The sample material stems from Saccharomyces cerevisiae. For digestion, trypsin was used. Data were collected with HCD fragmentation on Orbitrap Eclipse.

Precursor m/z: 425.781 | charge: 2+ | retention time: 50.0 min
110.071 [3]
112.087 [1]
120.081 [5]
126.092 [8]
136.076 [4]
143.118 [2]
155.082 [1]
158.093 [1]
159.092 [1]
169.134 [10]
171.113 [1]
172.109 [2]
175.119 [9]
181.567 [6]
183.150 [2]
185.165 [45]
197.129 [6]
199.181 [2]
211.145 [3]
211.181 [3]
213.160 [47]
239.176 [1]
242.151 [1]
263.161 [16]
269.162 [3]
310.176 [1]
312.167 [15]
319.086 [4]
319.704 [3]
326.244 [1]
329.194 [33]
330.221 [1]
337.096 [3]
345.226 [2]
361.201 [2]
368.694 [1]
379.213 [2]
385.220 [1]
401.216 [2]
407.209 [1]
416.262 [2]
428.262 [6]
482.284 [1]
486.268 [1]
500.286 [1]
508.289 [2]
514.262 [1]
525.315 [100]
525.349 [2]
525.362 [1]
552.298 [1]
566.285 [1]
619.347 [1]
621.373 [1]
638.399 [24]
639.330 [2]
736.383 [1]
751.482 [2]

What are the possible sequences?
VLLPVPGR (0.99)

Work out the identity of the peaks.
| m/z | ion |
|---|---|
| 112.09 | R-NH3 immonium |
| 155.08 | int PG |
| 158.09 | y1-NH3 |
| 169.13 | int PV-CO |
| 175.12 | y1 |
| 183.15 | int LP-CO |
| 185.17 | a2 |
| 197.13 | int PV |
| 211.15 | int LP |
| 213.16 | b2 |
| 263.16 | y5^2+ |
| 312.17 | y3-NH3 |
| 319.70 | y6^2+ |
| 326.24 | b3 |
| 329.19 | y3 |
| 428.26 | y4 |
| 508.29 | y5-NH3 |
| 525.32 | y5 |
| 621.37 | y6-NH3 |
| 638.40 | y6 |
| 751.48 | y7 |
Probably mixed in: RLDEFEEFHVPER [z=4] - b3 385.22, y3 401.22, y4 500.29, b4 514.26